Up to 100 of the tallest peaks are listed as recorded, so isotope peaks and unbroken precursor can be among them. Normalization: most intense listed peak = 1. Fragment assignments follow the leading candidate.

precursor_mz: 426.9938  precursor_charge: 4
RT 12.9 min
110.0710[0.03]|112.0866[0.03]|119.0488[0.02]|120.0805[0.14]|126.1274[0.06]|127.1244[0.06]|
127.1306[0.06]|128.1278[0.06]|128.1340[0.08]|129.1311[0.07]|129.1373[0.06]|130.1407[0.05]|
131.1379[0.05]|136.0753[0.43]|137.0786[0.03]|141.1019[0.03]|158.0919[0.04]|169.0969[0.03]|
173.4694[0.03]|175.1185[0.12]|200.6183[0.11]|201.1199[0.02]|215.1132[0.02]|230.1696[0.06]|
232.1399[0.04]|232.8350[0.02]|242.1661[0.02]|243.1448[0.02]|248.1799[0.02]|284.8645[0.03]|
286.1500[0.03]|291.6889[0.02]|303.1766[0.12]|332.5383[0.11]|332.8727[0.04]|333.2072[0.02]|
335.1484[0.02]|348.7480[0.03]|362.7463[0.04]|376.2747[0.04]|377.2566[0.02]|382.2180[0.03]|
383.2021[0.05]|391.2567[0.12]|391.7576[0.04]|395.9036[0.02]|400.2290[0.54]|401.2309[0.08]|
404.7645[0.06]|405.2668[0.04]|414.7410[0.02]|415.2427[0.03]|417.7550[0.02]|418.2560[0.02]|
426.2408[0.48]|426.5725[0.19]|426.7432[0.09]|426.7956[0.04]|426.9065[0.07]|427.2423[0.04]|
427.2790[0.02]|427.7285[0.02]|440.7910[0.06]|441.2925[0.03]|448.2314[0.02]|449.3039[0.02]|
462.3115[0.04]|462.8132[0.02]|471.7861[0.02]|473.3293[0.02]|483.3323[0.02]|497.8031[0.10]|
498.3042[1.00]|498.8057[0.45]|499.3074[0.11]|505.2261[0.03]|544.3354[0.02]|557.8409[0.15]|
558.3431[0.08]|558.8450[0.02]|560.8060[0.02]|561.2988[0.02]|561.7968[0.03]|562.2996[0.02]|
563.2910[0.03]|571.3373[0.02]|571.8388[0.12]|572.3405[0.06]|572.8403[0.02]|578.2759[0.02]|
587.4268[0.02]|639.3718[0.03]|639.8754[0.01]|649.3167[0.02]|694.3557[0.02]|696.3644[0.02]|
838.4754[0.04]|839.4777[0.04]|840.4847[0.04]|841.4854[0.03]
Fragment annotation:
- y1, 175.1185
- y2, 232.1399
- y3, 303.1766
- y4, 400.2290
- y4++, 200.6183
- y5, 563.2910
- b1, 587.4268
- b2++, 362.7463
- b2+++, 242.1661
- b3++, 391.2567
- b4++, 440.7910
- b5++, 498.3042
- b5+++, 332.5383
- b6++, 571.8388
- y1-NH3, 158.0919
- y2-NH3, 215.1132
- y3-NH3, 286.1500
- y4-H2O, 382.2180
- y4-NH3, 383.2021
- int. PA-CO, 141.1019
- int. PA, 169.0969
- H immonium, 110.0710
- R-NH3 immonium, 112.0866
- F immonium, 120.0805
- Y immonium, 136.0753
- intact tag, 230.1696
- reporter ion, 126.1274
- reporter ion, 127.1244
- reporter ion, 127.1306
- reporter ion, 128.1278
- reporter ion, 128.1340
- reporter ion, 129.1311
- reporter ion, 129.1373
- reporter ion, 130.1407
- reporter ion, 131.1379
- Y immonium iso1, 137.0786
- y4++ iso1, 201.1199
- b5+++ iso1, 332.8727
- b5+++ iso2, 333.2072
- b3++ iso1, 391.7576
- y4 iso1, 401.2309
- b4++ iso1, 441.2925
- b5++ iso1, 498.8057
- b5++ iso2, 499.3074
- b6++ iso1, 572.3405
- b6++ iso2, 572.8403
Top candidate: (+229.16)-K(+229.16)HGVDFYPAGR
Assignment confidence: secure
PTMs: a TMT 6/10/11-plex tag on the N-terminus and a TMT 6/10/11-plex tag on K1 | Elemental formula: C73[13C]8H123N19[15N]2O19 | Precursor error: -3.1 ppm | Share of listed intensity explained: 67% | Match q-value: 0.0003 | Source protein: Homoaconitase, mitochondrial (CTHT_0069590, G0SHD0) | Protein positions: 169-179 | Observed mass: 1703.946 Da | Stretches of unproven order: none

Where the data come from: Species: Thermochaetoides thermophila. Recorded for this sample: strain: CGMCC 3.17990; material: mycelium; medium: CCM medium; time: 3 days growth; temperature: 30, 50 and 55 °C mixed in one TMT set; fraction: 1. Digest: trypsin. Fragmentation: HCD; instrument: Q Exactive Plus.